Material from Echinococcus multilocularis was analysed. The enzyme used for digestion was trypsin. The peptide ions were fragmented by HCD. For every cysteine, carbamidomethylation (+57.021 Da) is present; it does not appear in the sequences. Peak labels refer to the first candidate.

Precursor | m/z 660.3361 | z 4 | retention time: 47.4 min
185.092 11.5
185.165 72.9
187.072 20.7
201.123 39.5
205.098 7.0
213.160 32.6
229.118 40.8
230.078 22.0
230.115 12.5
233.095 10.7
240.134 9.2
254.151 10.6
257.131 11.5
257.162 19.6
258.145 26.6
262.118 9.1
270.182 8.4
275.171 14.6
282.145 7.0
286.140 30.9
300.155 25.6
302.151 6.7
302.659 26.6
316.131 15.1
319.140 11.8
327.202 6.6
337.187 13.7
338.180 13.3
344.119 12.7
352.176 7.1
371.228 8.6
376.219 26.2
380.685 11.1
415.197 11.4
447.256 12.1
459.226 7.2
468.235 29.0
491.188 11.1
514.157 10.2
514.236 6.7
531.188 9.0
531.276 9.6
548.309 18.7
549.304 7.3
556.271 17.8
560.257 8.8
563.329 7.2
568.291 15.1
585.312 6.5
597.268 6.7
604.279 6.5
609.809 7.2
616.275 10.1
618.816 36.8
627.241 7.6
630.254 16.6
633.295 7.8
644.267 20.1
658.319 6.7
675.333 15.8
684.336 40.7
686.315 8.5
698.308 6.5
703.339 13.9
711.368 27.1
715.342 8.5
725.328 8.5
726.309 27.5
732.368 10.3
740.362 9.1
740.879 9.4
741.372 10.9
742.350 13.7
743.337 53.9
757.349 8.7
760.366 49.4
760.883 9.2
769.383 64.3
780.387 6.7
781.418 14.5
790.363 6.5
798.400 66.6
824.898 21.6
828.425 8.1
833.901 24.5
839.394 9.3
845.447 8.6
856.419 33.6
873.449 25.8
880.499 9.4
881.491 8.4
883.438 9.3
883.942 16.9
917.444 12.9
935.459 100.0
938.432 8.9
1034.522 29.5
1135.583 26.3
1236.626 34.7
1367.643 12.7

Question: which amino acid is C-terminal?
Lysine (K)

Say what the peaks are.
{"y2 +QK": 275.17, "y3 +T": 376.22, "y4 +A": 447.26, "y5 +T": 548.31, "y6 +Y": 711.37, "y7 +S": 798.40, "y8 +H": 935.46, "y8++": 468.24, "y9 +V": 1034.52, "y10 +T": 1135.58, "y10++": 568.29, "y11 +T": 1236.63, "y11++": 618.82, "y12++ +M": 684.34, "y13++ +L": 740.88, "y14++ +G": 769.38, "y15++ +E": 833.90, "y16++ +V": 883.44, "b2 +VI": 213.16, "b3 +N": 327.20, "b5 +DN": 556.27, "b6 +F": 703.34, "b7 +G": 760.37, "b8 +I": 873.45, "y2-H2O": 257.16, "y2-NH3": 258.15, "y5-NH3": 531.28, "y7-H2O": 780.39, "y8-H2O": 917.44, "y8-H2O++": 459.23, "y11-H2O++": 609.81, "y12-H2O++": 675.33, "y13-NH3++": 732.37, "y14-NH3++": 760.88, "y15-H2O++": 824.90, "b6-NH3": 686.32, "b7-H2O": 742.35, "b7-NH3": 743.34, "b8-NH3": 856.42, "a2": 185.17, "a8": 845.45, "int. EG": 187.07, "int. TV": 201.12, "int. FG": 205.10, "int. VE": 229.12, "int. ND": 230.08, "int. TQ": 230.12, "int. MT": 233.10, "int. NF": 262.12, "int. GIV": 270.18, "int. EGL-H2O": 282.15, "int. VEG": 286.14, "int. EGL": 300.16, "int. NFG": 319.14, "int. TVH": 338.18, "int. NDN": 344.12, "int. NDNF": 491.19, "y16++ isotope": 883.94}

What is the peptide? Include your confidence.
VINDNFGIVEGLMTTVHSYTATQK
Estimated confidence: high

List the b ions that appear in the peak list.
b2, b3, b5, b6, b7 and b8.

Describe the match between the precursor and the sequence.
Theoretical m/z = 660.3350, thus error = +1.7 ppm.